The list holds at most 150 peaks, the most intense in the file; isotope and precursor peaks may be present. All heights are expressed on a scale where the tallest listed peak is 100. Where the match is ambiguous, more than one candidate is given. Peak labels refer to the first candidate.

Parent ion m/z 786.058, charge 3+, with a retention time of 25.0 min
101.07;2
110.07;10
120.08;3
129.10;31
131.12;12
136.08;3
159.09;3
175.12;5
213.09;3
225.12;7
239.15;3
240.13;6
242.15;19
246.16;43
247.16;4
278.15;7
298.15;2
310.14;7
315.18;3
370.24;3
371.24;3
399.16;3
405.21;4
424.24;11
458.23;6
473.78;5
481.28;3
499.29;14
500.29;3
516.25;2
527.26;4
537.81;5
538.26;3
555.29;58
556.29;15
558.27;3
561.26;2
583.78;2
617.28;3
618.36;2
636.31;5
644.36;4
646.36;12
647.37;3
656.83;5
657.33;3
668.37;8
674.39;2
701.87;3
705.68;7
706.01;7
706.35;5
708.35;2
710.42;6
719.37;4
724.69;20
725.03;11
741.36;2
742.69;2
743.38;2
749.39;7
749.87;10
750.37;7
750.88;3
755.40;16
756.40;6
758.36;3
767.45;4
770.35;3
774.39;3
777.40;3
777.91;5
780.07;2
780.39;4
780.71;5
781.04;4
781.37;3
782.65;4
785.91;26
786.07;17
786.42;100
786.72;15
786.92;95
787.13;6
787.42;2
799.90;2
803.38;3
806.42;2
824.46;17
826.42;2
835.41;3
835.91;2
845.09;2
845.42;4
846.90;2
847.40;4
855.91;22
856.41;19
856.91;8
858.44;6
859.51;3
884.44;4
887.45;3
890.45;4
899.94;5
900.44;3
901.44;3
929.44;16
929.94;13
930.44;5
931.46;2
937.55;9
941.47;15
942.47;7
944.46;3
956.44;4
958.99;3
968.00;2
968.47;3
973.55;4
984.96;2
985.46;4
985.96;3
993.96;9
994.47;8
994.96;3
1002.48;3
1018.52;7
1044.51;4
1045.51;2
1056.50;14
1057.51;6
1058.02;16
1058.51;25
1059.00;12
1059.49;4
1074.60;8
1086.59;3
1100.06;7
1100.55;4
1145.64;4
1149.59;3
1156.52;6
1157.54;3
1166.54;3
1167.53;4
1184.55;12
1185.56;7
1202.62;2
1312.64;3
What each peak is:
175.12,y1 +R
246.16,y2 +A
458.23,y4 +PD
555.29,y5 +P
278.15,y5++
668.37,y6 +L
755.40,y7 +S
884.44,y8 +E
941.47,y9 +G
1056.50,y10 +D
1184.55,y11 +Q
1312.64,y12 +K
656.83,y12++
749.87,y13++ +W
855.91,y15++ +PD
929.44,y16++ +F
993.96,y17++ +E
1058.02,y18++ +K
705.68,y18+++
242.15,b2 +LQ
370.24,b3 +K
499.29,b4 +E
646.36,b5 +F
858.44,b7 +PD
1044.51,b8 +W
708.35,b11++ +KQD
901.44,b15++
538.26,y5-NH3
1166.54,y11-H2O
1167.53,y11-NH3
583.78,y11-H2O++
741.36,y13-NH3++
846.90,y15-H2O++
847.40,y15-NH3++
984.96,y17-H2O++
985.46,y17-NH3++
225.12,b2-NH3
481.28,b4-H2O
618.36,a5
780.39,prec-NH3+++
213.09,internal PD
310.14,internal PPD
315.18,internal WK
399.16,internal PDW
405.21,internal KEF
527.26,internal PDWK
558.27,internal DWKQ
101.07,Q immonium
120.08,F immonium
159.09,W immonium
247.16,y2 M+1
500.29,b4 M+1
556.29,y5 M+1
657.33,y12++ M+1
706.01,y18+++ M+1
750.37,y13++ M+1
750.88,y13++ M+2
756.40,y7 M+1
856.41,y15++ M+1
856.91,y15++ M+2
929.94,y16++ M+1
930.44,y16++ M+2
942.47,y9 M+1
985.96,y17-NH3++ M+1
994.47,y17++ M+1
994.96,y17++ M+2
1045.51,b8 M+1
1057.51,y10 M+1
1185.56,y11 M+1
Potential peptides:
1) LQKEFPDWKQDGESLPPDAR	99%
Source protein: Tetratricopeptide TPR_2 repeat protein (Amuc_1240, B2URI0)

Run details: The sample under study is from Akkermansia muciniphila ATCC BAA-835. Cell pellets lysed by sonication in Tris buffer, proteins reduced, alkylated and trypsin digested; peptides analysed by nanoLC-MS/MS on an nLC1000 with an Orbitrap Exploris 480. Conditions of this sample: strain: MucT (ATCC BAA-835); material: cells; medium: basal medium; treatment: vehicle control; time: 12 h. Proteins were subjected to digestion with trypsin. Peptides were fragmented with HCD and the spectra were recorded on Orbitrap Exploris 480.